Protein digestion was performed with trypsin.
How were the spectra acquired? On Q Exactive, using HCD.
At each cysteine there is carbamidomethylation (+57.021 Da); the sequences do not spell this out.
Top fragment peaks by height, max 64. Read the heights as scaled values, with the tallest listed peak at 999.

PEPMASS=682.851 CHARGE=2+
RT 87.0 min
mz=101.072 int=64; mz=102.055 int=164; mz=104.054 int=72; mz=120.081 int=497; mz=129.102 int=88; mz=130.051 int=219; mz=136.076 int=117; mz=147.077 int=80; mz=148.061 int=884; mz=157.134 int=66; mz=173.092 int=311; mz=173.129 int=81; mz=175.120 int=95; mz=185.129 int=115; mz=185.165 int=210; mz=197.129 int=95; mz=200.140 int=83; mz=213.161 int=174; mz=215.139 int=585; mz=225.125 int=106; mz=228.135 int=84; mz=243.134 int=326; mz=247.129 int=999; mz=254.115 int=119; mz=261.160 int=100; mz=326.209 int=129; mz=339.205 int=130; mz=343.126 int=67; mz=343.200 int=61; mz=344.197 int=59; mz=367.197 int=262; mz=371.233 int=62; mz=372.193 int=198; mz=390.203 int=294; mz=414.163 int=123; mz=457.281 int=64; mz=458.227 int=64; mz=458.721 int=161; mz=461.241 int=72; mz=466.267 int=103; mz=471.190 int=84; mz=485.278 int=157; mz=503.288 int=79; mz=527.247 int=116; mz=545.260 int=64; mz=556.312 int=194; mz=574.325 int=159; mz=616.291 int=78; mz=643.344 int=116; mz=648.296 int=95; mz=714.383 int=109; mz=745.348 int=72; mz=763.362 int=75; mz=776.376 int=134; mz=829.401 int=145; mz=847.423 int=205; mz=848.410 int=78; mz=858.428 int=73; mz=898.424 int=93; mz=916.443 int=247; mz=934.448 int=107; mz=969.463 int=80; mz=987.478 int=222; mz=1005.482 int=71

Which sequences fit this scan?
{"EIFLASDASALVE": "99%"}

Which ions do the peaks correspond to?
{"148.061": "y1", "247.129": "y2", "243.134": "b2", "390.203": "b3", "503.288": "b4", "574.325": "b5", "776.376": "b7", "847.423": "b8", "934.448": "b9", "1005.482": "b10", "130.051": "y1-H2O", "225.125": "b2-H2O", "372.193": "b3-H2O", "485.278": "b4-H2O", "556.312": "b5-H2O", "643.344": "b6-H2O", "916.443": "b9-H2O", "987.478": "b10-H2O", "102.055": "a1", "215.139": "a2", "157.134": "internal-LA-CO", "185.129": "internal-LA", "185.165": "internal-LV-CO", "213.161": "internal-LV", "261.160": "internal-IF", "343.200": "internal-ASAL", "371.233": "internal-SALV", "120.081": "immonium F"}

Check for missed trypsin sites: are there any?
Zero missed sites.

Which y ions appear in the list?
y1 and y2.